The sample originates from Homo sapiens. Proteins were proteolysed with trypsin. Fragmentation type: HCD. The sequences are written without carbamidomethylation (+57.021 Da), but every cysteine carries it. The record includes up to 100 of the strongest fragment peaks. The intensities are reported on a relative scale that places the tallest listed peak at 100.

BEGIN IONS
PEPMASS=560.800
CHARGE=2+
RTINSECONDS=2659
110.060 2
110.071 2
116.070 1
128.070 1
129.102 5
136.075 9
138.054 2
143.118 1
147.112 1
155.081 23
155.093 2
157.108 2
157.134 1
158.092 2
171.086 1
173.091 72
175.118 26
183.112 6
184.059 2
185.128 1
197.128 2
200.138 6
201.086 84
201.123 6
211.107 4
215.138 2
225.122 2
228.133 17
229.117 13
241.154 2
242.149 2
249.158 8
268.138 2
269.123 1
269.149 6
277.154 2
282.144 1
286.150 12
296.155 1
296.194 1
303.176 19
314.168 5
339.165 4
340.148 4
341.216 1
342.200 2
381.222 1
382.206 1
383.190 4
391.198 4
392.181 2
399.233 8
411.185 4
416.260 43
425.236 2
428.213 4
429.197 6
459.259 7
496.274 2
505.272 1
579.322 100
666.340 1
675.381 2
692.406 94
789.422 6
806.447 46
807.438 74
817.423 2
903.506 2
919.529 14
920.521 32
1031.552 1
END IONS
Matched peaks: 136.08 (immonium Y) | 157.11 (y1-H2O) | 158.09 (y1-NH3) | 173.09 (a2) | 175.12 (y1) | 201.09 (b2) | 201.12 (IN(deam)-CO internal) | 229.12 (IN(deam) internal) | 242.15 (LQ internal) | 249.16 (LY-CO internal) | 277.15 (LY internal) | 286.15 (y2-NH3) | 303.18 (y2) | 314.17 (b3) | 342.20 (IN(deam)L internal) | 392.18 (N(deam)LY internal) | 399.23 (y3-NH3) | 411.19 (b4-H2O) | 416.26 (y3) | 429.20 (b4) | 579.32 (y4) | 675.38 (y5-NH3) | 692.41 (y5) | 807.44 (y6) | 920.52 (y7) | 1031.55 (y8-H2O)
First choice: AEIN(deam)LYLQR - 0.99
Formula: C50H81N13O16; Explained intensity: 75%; Protein: Peptidyl-prolyl cis-trans isomerase FKBP7 (FKBP7, Q9Y680); Location: 168-176; Taxon: Homo sapiens; Precursor neutral mass: 1119.585 Da; Residues whose order the peaks leave open: A1-E2